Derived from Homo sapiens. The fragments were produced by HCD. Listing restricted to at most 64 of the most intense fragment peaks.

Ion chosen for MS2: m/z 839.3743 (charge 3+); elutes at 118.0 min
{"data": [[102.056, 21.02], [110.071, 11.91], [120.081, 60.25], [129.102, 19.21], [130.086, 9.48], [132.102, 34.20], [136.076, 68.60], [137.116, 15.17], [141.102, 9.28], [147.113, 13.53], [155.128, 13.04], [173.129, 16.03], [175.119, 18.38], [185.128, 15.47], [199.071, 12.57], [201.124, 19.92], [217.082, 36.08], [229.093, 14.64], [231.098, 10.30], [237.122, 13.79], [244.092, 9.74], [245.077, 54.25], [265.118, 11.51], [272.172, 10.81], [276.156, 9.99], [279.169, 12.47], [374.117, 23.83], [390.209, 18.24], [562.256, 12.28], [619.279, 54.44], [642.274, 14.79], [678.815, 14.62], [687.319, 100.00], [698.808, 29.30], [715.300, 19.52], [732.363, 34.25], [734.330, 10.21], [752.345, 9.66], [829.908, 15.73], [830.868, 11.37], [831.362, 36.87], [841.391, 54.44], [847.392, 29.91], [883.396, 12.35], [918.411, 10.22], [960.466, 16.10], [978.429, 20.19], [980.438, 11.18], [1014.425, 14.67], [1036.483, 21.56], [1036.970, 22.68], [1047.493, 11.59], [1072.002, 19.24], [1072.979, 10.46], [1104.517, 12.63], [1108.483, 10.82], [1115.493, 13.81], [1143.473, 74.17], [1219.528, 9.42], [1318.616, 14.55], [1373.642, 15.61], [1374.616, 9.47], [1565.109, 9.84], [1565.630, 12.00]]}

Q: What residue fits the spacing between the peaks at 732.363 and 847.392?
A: It works out to 115.029, which fits aspartate (D) (residue mass 115.027).

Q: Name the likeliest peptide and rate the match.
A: DEEAGGRPAMEPGN(+0.98)GSLDLGGDSAGR (confident)

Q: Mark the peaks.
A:
102.056 E immonium
173.129 SL-CO internal
175.119 y1
201.124 SL internal
217.082 a2
245.077 b2
374.117 b3
390.209 y4
562.256 y6
619.279 y7
678.815 y15-NH3²⁺
687.319 y15²⁺
715.300 b7
732.363 y8
847.392 y9
883.396 b9
960.466 y10
1014.425 b10
1036.483 y22²⁺
1047.493 y11
1072.002 y23²⁺
1104.517 y12
1143.473 b11
1373.642 y15

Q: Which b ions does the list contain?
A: b2, b3, b7, b9, b10 and b11.

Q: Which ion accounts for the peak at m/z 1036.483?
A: m/z 1036.483 is identified as y22²⁺, representing the last 22 residues (GGRPAMEPGNGSLDLGGDSAGR), charge 2+.

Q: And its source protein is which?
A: Heterogeneous nuclear ribonucleoprotein U (HNRNPU, Q00839), residues 44 to 69.